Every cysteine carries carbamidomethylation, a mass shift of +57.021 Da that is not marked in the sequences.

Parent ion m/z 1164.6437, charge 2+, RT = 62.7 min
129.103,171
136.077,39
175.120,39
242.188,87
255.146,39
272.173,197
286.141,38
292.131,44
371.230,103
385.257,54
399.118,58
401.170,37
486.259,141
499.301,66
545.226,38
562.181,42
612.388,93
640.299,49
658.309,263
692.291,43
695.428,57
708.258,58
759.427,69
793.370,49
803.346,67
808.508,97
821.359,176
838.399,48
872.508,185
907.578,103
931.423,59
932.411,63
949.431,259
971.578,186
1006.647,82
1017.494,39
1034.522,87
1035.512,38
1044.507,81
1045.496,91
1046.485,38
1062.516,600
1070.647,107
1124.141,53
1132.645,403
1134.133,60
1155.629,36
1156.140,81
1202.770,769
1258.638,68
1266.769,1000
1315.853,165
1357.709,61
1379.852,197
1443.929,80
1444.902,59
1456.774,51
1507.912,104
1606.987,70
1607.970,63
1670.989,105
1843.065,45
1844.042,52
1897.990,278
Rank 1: LKEDGDYQLPVVVLM(ox)LNLPR [99%]
Elemental formula: C105H174N26O31S | Error: +7.3 ppm | Matched intensity: 80% | Bond coverage: 16 of 19 | Protein: Mitochondrial intermediate peptidase (MIPEP, Q99797) | Location: 457-476 | Observed mass: 2327.273 Da
Identified fragments: 175.120 [y1 +R]; 272.173 [y2 +P]; 385.257 [y3 +L]; 499.301 [y4 +N]; 612.388 [y5 +L]; 759.427 [y6 +M(ox)]; 872.508 [y7 +L]; 971.578 [y8 +V]; 1070.647 [y9 +V]; 1266.769 [y11 +PV]; 1379.852 [y12 +L]; 1507.912 [y13 +Q]; 1670.989 [y14 +Y]; 242.188 [b2 +LK]; 371.230 [b3 +E]; 486.259 [b4 +D]; 658.309 [b6 +GD]; 949.431 [b8 +YQ]; 1062.516 [b9 +L]; 1258.638 [b11 +PV]; 1357.709 [b12 +V]; 1456.774 [b13 +V]; 255.146 [y2-NH3]; 695.428 [y6-CH4SO]; 808.508 [y7-CH4SO]; 907.578 [y8-CH4SO]; 1006.647 [y9-CH4SO]; 1202.770 [y11-CH4SO]; 1315.853 [y12-CH4SO]; 1606.987 [y14-CH4SO]; 640.299 [b6-H2O]; 931.423 [b8-H2O]; 932.411 [b8-NH3]; 1044.507 [b9-H2O]; 1045.496 [b9-NH3]; 1034.522 [a9]; 1132.645 [precursor-CH4SO^2]; 1155.629 [precursor-H2O^2]; 1156.140 [precursor-NH3^2]; 292.131 [internal-YQ]; 136.077 [Imm-Y]

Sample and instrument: The sample was obtained from Homo sapiens. Digestion of the proteins employed trypsin. Ion dissociation was performed by HCD.